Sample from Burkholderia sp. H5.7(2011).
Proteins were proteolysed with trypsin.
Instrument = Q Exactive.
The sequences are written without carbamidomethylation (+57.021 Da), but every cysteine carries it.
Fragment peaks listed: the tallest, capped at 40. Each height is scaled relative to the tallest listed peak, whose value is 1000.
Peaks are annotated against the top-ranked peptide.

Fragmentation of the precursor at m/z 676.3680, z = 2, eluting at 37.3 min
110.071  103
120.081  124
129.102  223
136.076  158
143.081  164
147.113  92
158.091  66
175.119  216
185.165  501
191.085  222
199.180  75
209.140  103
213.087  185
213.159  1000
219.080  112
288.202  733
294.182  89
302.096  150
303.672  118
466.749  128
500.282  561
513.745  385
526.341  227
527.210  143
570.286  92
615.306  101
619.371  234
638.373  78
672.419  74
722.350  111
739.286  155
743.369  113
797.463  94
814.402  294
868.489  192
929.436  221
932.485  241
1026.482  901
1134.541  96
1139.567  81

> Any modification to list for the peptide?
No modifications to list.

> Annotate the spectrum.
158.091 -> y1-NH3 | 175.119 -> y1 | 185.165 -> a2 | 213.087 -> internal PD | 213.159 -> b2 | 288.202 -> y2 | 500.282 -> y4 | 513.745 -> y9²⁺ | 527.210 -> internal PDAQD | 570.286 -> y10²⁺ | 615.306 -> y5 | 743.369 -> y6 | 814.402 -> y7 | 929.436 -> y8 | 1026.482 -> y9 | 1139.567 -> y10

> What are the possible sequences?
#1 VLLPDAQDPDIR (confidence 0.99)

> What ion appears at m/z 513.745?
m/z 513.745: y9²⁺, the last 9 residues (PDAQDPDIR), charge 2+.

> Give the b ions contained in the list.
b2.